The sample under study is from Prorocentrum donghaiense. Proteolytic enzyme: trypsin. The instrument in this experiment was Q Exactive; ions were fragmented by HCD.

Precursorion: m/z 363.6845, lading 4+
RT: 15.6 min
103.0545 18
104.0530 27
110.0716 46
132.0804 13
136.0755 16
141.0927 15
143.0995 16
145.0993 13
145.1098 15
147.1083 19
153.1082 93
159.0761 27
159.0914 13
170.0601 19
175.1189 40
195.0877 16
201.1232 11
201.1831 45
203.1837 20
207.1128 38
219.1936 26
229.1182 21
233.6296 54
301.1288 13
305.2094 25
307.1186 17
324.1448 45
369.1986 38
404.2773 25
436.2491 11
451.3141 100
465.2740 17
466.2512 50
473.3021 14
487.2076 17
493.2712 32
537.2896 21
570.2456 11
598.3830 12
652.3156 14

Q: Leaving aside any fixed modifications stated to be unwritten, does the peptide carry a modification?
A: Modifications to report: none.

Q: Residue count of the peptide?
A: The peptide is 12 residues long.

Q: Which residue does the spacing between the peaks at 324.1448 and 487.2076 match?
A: They sit 163.0628 apart, and that matches tyrosine (Y) (residue mass 163.0633).

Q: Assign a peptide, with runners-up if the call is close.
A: WHYTVIDAPGHR
Chance of being right: 99%

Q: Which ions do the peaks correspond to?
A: H immonium at 110.07 | Y immonium at 136.08 | W immonium at 159.09 | y1 at 175.12 | y4²⁺ at 233.63 | b2 at 324.14 | y3 at 369.20 | y4 at 466.25 | b3 at 487.21 | y5 at 537.29 | b4-H2O at 570.25 | y6 at 652.32

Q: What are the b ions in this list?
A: b2 and b3.